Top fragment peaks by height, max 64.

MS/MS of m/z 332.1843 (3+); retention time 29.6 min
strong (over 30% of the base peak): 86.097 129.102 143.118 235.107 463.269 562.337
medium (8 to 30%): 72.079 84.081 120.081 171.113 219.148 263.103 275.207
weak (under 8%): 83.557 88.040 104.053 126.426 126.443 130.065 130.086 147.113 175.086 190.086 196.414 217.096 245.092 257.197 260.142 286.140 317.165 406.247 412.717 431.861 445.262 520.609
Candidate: GLDFVGMKK - 0.99
PTMs: none; Monoisotopic mass: 993.5317 Da; Backbone bonds with an ion: 7 of 8; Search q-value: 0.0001; Protein: Aspartate aminotransferase (SMACR_01203, A0A8S8ZXZ0); Residues: 232-240; Organism: Sordaria macrospora; Neutral mass: 993.531 Da; Order not shown by the fragments: G1-L2
Assignments:
* 72.079 = Imm-V
* 84.081 = Imm-K-NH3
* 86.097 = Imm-L/I
* 88.040 = Imm-D
* 104.053 = Imm-M
* 120.081 = Imm-F
* 129.102 = y1-H2O
* 130.086 = y1-NH3
* 143.118 = a2
* 147.113 = y1
* 171.113 = b2
* 235.107 = int. DF-CO
* 257.197 = y2-H2O
* 260.142 = int. MK
* 263.103 = int. DF
* 275.207 = y2
* 286.140 = b3
* 317.165 = int. GMK
* 406.247 = y3
* 412.717 = y7²⁺
* 445.262 = y4-H2O
* 463.269 = y4
* 562.337 = y5

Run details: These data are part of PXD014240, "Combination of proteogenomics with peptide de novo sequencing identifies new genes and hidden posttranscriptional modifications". The biological source of the sample is Sordaria macrospora. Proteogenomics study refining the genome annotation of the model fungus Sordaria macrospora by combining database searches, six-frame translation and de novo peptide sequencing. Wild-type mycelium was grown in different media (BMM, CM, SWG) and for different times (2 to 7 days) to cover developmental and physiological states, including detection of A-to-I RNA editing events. Sample details: strain: R19027 (wild type); genotype: wild type; genome: PRJNA391581; material: mycelium; time: 7 days; medium: BMM liquid medium; method: trypsin digestion, pH 8. Enzyme used for proteolysis: trypsin.